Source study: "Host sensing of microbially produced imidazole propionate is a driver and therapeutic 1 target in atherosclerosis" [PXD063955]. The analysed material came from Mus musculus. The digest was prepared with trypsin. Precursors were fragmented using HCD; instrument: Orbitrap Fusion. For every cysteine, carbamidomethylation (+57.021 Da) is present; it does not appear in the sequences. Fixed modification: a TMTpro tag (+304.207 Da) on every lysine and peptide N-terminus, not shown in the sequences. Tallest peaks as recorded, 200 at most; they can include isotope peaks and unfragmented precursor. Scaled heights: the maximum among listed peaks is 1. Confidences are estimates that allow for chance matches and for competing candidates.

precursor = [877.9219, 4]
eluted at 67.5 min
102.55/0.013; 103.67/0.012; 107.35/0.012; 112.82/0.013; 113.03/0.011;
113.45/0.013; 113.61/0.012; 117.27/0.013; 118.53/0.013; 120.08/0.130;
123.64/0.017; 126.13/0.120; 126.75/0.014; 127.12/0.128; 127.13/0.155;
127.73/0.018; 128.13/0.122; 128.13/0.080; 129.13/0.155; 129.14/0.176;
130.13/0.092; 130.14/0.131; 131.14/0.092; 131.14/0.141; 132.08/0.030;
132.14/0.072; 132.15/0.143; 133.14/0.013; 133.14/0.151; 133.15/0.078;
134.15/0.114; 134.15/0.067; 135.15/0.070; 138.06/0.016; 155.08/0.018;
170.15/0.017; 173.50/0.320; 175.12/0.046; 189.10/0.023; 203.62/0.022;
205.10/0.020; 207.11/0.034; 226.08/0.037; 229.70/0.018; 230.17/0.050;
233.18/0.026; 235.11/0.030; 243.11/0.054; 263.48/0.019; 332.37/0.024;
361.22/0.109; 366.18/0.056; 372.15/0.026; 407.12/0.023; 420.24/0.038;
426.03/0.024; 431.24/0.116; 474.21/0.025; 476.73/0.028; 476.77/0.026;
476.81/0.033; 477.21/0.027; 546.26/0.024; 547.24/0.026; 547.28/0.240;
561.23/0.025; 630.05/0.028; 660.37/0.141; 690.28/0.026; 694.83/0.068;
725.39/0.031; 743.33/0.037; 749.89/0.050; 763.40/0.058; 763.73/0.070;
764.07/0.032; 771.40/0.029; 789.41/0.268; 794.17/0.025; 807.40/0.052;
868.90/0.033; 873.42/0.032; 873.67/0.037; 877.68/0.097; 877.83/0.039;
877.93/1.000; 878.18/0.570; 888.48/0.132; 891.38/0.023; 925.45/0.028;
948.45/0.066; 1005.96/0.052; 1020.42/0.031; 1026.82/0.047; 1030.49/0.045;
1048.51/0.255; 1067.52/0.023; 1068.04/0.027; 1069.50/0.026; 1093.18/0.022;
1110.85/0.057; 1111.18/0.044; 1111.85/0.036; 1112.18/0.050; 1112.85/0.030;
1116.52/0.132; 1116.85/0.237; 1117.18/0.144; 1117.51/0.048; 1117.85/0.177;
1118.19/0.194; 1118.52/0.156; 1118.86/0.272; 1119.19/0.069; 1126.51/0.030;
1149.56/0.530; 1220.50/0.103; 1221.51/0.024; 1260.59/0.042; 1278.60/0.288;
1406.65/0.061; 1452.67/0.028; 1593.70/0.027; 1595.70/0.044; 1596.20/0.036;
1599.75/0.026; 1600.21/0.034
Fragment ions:
y1: 175.12
y4: 431.24
y5: 546.26
y8: 891.38
y9: 1020.42
y11: 1220.50
y14++: 948.45
y15++: 1005.96
y19+++: 925.45
y21+++: 1030.49
b1: 420.24
b7++: 749.89
b8++: 807.40
b10+++: 725.39
b18+++: 1026.82
b19+++: 1069.50
b20+++: 1093.18
precursor-NH3++++: 873.67
precursor++++: 877.93
tag reporter: 126.13
tag reporter: 127.12
tag reporter: 127.13
tag reporter: 128.13
tag reporter: 128.13
tag reporter: 129.13
tag reporter: 129.14
tag reporter: 130.13
tag reporter: 130.14
tag reporter: 131.14
tag reporter: 131.14
tag reporter: 132.14
tag reporter: 132.15
tag reporter: 133.14
tag reporter: 133.14
tag reporter: 133.15
tag reporter: 134.15
tag reporter: 134.15
tag reporter: 135.15
precursor++++ isotope: 878.18
y11 isotope: 1221.51
Best hit: DWEESKDDQKDAEEESEDQAGR
Match confidence: 99%
Modified residues: only the fixed ones | Chemical formula: C127[13C]21H229N33[15N]6O58 | Calculated mass: 3507.6695 Da | Mass error: -3.1 ppm | Share of listed intensity explained: 43% | Cleavages seen: 13 of 21 | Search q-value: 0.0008